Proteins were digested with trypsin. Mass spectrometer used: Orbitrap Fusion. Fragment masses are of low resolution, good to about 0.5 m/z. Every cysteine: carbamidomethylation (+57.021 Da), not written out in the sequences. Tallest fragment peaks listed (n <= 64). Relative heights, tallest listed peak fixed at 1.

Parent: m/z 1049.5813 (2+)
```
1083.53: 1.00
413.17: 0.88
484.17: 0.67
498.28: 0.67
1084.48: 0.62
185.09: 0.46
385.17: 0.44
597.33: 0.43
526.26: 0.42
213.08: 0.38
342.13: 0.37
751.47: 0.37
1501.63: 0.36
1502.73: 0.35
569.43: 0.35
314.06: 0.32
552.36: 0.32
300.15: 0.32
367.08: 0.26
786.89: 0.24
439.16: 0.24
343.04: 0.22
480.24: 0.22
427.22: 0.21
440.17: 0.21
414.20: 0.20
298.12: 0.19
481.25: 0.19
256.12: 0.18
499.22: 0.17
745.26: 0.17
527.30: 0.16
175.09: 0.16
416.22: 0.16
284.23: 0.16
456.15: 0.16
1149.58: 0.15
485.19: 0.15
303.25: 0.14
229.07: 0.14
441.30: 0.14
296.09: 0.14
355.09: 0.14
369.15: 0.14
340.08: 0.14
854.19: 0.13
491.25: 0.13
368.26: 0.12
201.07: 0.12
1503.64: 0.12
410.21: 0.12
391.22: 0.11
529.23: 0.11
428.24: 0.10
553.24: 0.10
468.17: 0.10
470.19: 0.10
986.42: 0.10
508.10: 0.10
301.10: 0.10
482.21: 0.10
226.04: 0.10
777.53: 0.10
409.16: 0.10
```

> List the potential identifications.
LVEALAPSSFPQLSELLQR
Match confidence: high, 99%

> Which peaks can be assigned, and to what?
175.09 -> y1 | 185.09 -> a2 | 213.08 -> b2 | 303.25 -> y2 | 314.06 -> a3 | 342.13 -> b3 | 385.17 -> a4 | 413.17 -> b4 | 414.20 -> b4+i | 416.22 -> y3 | 498.28 -> a5 | 526.26 -> b5 | 527.30 -> b5+i | 529.23 -> y4 | 597.33 -> b6 | 745.26 -> y6 | 751.47 -> y13²⁺ | 786.89 -> y14²⁺ | 986.42 -> y8 | 1083.53 -> y9 | 1084.48 -> y9+i | 1501.63 -> y13 | 1502.73 -> y13+i

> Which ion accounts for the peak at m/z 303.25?
m/z 303.25 represents y2, namely the last 2 residues (QR), charge 1+.

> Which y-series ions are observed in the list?
y1, y2, y3, y4, y6, y8, y9, y13 and y14.

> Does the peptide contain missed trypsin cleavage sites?
None were missed.

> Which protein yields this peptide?
Protein virilizer (vir, Q9W1R5, Drosophila melanogaster), residues 1262 to 1280.